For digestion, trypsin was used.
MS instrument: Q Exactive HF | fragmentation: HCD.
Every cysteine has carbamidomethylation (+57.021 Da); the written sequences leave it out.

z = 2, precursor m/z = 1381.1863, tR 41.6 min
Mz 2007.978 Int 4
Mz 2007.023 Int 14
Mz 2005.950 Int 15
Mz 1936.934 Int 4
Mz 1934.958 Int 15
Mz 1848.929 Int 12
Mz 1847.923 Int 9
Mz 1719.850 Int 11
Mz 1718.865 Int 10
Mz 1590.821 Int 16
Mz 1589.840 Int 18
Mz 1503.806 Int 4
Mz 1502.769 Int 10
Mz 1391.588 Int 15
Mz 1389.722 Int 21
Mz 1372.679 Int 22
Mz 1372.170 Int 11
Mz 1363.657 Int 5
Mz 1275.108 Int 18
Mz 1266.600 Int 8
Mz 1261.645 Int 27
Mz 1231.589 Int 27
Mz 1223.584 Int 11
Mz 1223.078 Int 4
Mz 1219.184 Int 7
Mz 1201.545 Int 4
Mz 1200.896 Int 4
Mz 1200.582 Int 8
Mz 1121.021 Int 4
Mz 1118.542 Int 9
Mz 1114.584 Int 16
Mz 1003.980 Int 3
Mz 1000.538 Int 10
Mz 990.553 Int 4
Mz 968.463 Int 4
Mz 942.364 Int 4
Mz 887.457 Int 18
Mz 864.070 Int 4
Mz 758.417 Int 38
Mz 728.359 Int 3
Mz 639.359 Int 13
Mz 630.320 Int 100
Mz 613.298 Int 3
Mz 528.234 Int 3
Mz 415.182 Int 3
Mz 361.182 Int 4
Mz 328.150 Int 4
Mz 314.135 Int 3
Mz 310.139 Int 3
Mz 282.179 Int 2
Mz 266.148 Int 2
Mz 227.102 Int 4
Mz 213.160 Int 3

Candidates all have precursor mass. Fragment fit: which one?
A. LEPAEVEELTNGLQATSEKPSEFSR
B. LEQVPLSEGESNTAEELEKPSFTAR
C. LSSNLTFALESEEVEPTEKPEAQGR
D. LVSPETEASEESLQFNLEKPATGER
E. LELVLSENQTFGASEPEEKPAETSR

D, that is, LVSPETEASEESLQFNLEKPATGER.

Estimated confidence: 0.99
Labelled peaks: y3+ (361.182) | y6+ (630.320) | y7+ (758.417) | y8+ (887.457) | y9+ (1000.538) | y10+ (1114.584) | y11+ (1261.645) | y12+ (1389.722) | y13+ (1502.769) | y14+ (1589.840) | y15+ (1718.865) | y16+ (1847.923) | y17+ (1934.958) | y18+ (2005.950) | y20++ (1118.542) | y22++ (1231.589) | y23++ (1275.108) | b2+ (213.160) | y6-NH3+ (613.298) | y22-NH3++ (1223.078) | y23-NH3++ (1266.600) | b3-H2O+ (282.179) | precursor-H2O++ (1372.170) | precursor-NH3++ (1372.679) | internal PE (227.102) | internal PET-H2O (310.139) | internal SPE (314.135) | internal PET (328.150) | internal SPET (415.182) | y16+ isotope (1848.929)